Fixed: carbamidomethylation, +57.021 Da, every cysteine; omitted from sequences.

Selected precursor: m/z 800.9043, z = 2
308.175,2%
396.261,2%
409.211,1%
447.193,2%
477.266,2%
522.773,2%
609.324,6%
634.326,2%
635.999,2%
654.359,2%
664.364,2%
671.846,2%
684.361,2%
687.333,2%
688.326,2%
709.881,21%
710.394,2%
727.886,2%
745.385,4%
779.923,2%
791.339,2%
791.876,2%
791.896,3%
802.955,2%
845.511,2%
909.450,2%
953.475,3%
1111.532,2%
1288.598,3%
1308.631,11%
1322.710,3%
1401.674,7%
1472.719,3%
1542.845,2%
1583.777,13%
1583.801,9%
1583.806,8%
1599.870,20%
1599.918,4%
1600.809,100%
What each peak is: 409.211 is y_3, 609.324 is y_5, 909.450 is y_7, 1288.598 is y_10, 1401.674 is y_11, 1472.719 is y_12, 396.261 is b_4-H2O, 791.896 is p-H2O²⁺, 1600.809 is p
Possible sequences:
  KALTDYYHSLDFK: 0.90
Molecular formula: C75H109N17O22 | Precursor error: +0.5 ppm | Measured neutral mass: 1599.794 Da | Order not shown by the fragments: T4-Y6, Y7-H8, S9-L10, D11-K13

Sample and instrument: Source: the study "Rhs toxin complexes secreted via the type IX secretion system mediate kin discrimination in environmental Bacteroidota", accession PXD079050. Taxonomy: Chryseobacterium nematophagum. The sample: material: culture supernatant (secreted proteins); genotype: wild type; time: overnight culture; extract: TCA precipitation. Digest: trypsin. Run on timsTOF HT.